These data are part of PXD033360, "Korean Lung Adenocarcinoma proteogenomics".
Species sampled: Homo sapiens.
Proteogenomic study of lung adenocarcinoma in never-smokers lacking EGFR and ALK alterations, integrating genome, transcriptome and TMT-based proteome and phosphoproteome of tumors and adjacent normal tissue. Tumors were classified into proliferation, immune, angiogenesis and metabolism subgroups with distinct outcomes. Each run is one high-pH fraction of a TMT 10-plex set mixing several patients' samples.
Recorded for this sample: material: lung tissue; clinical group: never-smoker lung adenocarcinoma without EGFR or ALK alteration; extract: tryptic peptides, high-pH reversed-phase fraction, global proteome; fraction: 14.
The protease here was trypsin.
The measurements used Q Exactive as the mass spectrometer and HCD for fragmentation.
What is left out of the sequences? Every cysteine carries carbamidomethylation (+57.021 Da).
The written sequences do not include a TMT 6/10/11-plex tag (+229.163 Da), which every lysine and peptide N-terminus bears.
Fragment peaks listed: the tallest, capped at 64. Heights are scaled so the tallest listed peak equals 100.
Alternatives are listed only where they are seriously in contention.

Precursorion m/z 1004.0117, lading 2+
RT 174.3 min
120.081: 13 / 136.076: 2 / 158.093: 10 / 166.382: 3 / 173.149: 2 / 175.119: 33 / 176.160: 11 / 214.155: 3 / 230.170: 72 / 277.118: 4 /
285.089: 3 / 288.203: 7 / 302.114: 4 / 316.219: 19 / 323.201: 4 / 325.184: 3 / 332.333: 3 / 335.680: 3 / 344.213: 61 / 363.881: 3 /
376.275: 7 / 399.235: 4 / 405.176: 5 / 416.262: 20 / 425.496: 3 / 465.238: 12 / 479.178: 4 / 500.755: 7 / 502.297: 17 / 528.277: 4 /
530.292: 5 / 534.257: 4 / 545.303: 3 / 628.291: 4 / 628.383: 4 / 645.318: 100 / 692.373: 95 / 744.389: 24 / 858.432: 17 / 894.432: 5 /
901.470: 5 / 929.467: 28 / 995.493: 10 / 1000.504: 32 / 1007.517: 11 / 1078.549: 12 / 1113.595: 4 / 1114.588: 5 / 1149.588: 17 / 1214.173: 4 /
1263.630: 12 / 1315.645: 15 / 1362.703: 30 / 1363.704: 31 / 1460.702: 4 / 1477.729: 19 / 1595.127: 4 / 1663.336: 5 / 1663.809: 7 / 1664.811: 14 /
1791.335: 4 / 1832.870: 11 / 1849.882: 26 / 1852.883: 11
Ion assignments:
175.119	y1
288.203	y2
416.262	y3
545.303	y4
692.373	y5
894.432	y7
1007.517	y8
1078.549	y9
1149.588	y10
1263.630	y11
1362.703	y12
1477.729	y13
1663.809	y14
344.213	b1
530.292	b2
645.318	b3
744.389	b4
858.432	b5
929.467	b6
1000.504	b7
1113.595	b8
1315.645	b10
158.093	y1-NH3
399.235	y3-NH3
528.277	y4-NH3
1460.702	y13-NH3
628.291	b3-NH3
316.219	a1
502.297	a2
901.470	a6
995.493	prec-NH3++
277.118	internal-FE
302.114	internal-WD
405.176	internal-FEQ
479.178	internal-SDFE
120.081	immonium F
230.170	cleaved tag
1363.704	y12 isotope
Peptide candidates:
#1 NWDVNAALSDFEQLR [0.99]
Elemental formula: C86[13C]4H136N23[15N]O28 | Monoisotopic mass: 2006.0060 Da | Explained intensity: 82% | Bonds covered: 13 of 14 | Source protein: OTU domain-containing protein 7B (OTUD7B, Q6GQQ9)